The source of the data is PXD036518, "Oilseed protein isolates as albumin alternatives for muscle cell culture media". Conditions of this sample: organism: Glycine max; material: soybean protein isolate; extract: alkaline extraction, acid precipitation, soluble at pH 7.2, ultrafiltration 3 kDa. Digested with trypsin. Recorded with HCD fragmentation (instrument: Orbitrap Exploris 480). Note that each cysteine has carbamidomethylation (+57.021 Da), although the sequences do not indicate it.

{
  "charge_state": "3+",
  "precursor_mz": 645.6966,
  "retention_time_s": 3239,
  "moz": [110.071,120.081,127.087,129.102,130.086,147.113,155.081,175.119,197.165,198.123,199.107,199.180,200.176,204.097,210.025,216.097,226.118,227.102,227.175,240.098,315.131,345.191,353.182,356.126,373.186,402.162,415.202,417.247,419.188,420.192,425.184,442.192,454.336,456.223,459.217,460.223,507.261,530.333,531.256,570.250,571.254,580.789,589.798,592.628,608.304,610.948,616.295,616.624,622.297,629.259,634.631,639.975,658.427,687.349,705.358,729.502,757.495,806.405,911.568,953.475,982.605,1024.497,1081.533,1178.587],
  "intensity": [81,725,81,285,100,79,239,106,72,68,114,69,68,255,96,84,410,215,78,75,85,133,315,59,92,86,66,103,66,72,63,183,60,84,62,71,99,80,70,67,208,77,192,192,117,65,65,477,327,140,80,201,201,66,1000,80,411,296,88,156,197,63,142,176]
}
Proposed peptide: KVIIFGVPGAFTPTCSLK
Chance of being right: 99%
Other contenders: nothing close
Molecular formula: C91H147N21O23S
Error: -1.0 ppm
Matched intensity: 60%
Bond coverage: 11 of 17
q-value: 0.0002
Precursor neutral mass: 1934.068 Da
Interpreted peaks: 120.081 is F immonium | 127.087 is int PG-CO | 129.102 is y1-H2O | 130.086 is y1-NH3 | 147.113 is y1 | 155.081 is int PG | 199.107 is int TP | 199.180 is int II-CO | 200.176 is a2 | 226.118 is int PGA | 227.175 is int II | 353.182 is y6(2+) | 373.186 is int PGAF | 417.247 is int IFGV | 454.336 is b4 | 507.261 is y4 | 580.789 is y11-H2O(2+) | 589.798 is y11(2+) | 608.304 is y5 | 658.427 is b6 | 687.349 is y6-H2O | 705.358 is y6 | 729.502 is a7 | 757.495 is b7 | 806.405 is y7 | 911.568 is b9 | 953.475 is y8 | 982.605 is b10 | 1081.533 is y10 | 1178.587 is y11